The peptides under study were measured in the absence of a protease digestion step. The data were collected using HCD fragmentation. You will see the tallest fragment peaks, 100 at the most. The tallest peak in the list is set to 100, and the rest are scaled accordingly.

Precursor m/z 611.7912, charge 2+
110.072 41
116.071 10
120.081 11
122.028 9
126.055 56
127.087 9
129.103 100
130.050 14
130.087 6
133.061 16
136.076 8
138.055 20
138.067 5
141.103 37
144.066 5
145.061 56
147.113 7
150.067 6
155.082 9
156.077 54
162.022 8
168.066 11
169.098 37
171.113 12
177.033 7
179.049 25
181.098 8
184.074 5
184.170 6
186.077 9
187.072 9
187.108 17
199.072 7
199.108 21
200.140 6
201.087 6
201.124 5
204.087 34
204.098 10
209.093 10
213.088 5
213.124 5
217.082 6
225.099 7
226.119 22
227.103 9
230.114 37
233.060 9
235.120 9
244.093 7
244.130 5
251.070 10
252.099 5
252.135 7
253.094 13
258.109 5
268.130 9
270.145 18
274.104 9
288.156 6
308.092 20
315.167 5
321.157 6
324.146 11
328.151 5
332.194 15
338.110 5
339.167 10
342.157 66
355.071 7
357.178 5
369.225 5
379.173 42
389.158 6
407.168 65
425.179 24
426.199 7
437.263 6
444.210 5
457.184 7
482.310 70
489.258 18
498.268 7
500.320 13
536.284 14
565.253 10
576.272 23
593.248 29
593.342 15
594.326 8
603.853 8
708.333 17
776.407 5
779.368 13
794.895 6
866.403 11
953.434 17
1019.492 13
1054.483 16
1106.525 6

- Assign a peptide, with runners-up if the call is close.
  APTSSAGDGFKAN
Confidence: 0.99
Not ruled out: n/a

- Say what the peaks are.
  133.061 is y1, 204.098 is y2, 332.194 is y3, 536.284 is y5, 708.333 is y7, 779.368 is y8, 866.403 is y9, 953.434 is y10, 1054.483 is y11, 576.272 is y12^2, 169.098 is b2, 270.145 is b3, 357.178 is b4, 444.210 is b5, 187.072 is y2-NH3, 315.167 is y3-NH3, 252.135 is b3-H2O, 339.167 is b4-H2O, 426.199 is b5-H2O, 141.103 is a2, 244.093 is AGD internal, 120.081 is imm. F

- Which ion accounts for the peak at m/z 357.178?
  The peak at m/z 357.178 belongs to b4, i.e. the first 4 residues (APTS), charge 1+.